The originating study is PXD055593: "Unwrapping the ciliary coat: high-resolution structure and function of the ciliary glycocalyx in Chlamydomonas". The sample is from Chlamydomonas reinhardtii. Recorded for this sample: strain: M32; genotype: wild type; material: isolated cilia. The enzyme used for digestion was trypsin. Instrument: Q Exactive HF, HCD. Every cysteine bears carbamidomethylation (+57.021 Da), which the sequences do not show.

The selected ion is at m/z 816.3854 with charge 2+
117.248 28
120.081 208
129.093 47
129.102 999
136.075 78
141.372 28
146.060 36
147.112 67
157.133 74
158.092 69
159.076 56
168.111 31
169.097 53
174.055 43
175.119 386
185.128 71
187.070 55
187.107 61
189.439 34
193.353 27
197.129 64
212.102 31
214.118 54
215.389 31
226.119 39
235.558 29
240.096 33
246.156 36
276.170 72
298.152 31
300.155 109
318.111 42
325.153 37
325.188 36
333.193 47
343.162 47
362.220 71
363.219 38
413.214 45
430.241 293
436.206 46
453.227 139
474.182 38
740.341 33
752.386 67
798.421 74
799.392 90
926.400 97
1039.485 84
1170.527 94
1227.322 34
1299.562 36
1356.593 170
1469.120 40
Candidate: FKGEMITEQDMFR
Probability correct: 0.99
Calculated mass: 1630.7483 Da; Error: +4.8 ppm; Matched intensity: 33%; Bonds covered: 7 of 12; From protein: Uncharacterized protein (CHLRE_09g392282v5, A0A2K3DE97); Position in protein: 840-852; Protein's organism: Chlamydomonas reinhardtii; Observed mass: 1630.756 Da; Stretches of unproven order: F1-K2, T7-D10, M11-F12
Peak assignments: y1 175.119, imm(F) 120.081, y11 1356.593, y3 453.227, y7 926.400, y9 1170.527, y8 1039.485, b2 276.170, y1-NH3 158.092, b3 333.193, y3-NH3 436.206, internal-GEM 318.111, internal-TEQD 474.182, y10 1299.562